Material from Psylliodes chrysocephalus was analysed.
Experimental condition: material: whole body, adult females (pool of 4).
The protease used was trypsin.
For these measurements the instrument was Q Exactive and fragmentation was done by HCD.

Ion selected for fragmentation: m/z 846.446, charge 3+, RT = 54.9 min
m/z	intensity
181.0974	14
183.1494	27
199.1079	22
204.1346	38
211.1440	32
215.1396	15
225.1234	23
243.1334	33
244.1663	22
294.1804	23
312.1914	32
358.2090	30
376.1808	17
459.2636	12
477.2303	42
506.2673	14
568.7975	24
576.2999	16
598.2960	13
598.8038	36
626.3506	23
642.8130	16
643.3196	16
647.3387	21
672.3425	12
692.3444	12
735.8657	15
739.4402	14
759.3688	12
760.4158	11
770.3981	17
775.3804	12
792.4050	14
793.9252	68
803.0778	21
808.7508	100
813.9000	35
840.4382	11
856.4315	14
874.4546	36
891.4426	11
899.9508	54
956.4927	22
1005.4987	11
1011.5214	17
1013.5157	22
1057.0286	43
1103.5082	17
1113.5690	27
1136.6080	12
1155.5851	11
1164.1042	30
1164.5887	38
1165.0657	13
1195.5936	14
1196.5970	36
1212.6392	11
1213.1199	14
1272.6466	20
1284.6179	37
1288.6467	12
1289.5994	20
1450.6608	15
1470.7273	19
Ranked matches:
1) IPTLSNISQLSVGSEHNLAVTGDGK: almost certain, 99%
Mods: none
Formula: C108H181N31O39
Monoisotopic mass: 2536.3133 Da
Explained intensity: 59%
From protein: RCC1-like domain-containing protein (PSYICH_LOCUS13160, A0A9P0DBI9)
Taxon: Psylliodes chrysocephalus
Neutral mass: 2536.316 Da
Fragment matches:
204.1346	y(2)
376.1808	y(4)
477.2303	y(5)
576.2999	y(6)
647.3387	y(7)
760.4158	y(8)
874.4546	y(9)
1011.5214	y(10)
506.2673	y(10)^2+
1284.6179	y(13)
642.8130	y(13)^2+
692.3444	y(14)^2+
1470.7273	y(15)
735.8657	y(15)^2+
792.4050	y(16)^2+
856.4315	y(17)^2+
899.9508	y(18)^2+
956.4927	y(19)^2+
1013.5157	y(20)^2+
1057.0286	y(21)^2+
1113.5690	y(22)^2+
1164.1042	y(23)^2+
808.7508	y(24)^3+
211.1440	b(2)
312.1914	b(3)
626.3506	b(6)
739.4402	b(7)
891.4426	y(18)-17^2+
1155.5851	y(23)-17^2+
294.1804	b(3)-18
183.1494	a(2)
840.4382	parent-18^3+
181.0974	internal PT-18
199.1079	internal PT
215.1396	internal TL
643.3196	y(13)^2+ iso1